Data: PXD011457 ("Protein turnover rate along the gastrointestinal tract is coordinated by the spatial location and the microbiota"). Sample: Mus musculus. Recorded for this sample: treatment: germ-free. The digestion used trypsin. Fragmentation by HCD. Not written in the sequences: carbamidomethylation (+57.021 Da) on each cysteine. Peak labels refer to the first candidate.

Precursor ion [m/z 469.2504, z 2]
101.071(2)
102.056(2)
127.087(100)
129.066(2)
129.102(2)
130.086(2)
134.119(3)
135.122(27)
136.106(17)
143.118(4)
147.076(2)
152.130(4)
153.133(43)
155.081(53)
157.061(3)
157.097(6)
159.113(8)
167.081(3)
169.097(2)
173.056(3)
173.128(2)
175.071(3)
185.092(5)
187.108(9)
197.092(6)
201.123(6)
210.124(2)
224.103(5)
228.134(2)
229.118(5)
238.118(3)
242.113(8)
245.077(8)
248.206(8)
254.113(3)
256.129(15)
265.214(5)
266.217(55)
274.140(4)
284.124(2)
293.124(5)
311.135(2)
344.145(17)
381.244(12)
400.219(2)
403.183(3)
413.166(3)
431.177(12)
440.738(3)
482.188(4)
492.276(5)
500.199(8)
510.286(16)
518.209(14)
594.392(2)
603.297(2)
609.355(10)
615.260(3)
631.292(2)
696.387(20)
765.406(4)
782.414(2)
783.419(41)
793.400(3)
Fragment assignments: y1 153.133, y2 266.217, y3 381.244, y4 510.286, y5 609.355, y6 696.387, y7 783.419, y8^2+ 440.738, b2 155.081, b3 242.113, y1-18 135.122, y1-17 136.106, y2-18 248.206, y4-18 492.276, y7-18 765.406, b3-18 224.103, b4-18 311.135, a2 127.087, int SS-28 147.076, int SS-18 157.061, int PS-28 157.097, int SV-28 159.113, int PS-18 167.081, int SV-18 169.097, int SS 175.071, int PS 185.092, int SV 187.108, int VE-28 201.123, int VE 229.118, int ED 245.077, int SSV-18 256.129, int SSV 274.140, int VED 344.145, int SSVE 403.183, int SVED 431.177, int PSSVED 615.260, immonium E 102.056
Rank 1: GPSSVEDIK(+6)
Reliability: 0.99
Other contenders: none close
Chemical formula: C33[13C]6H66N10O16
Calculated mass: 936.4860 Da
Bond coverage: 8 of 8
Protein: Nucleophosmin (Npm1, Q61937)
Organism: Mus musculus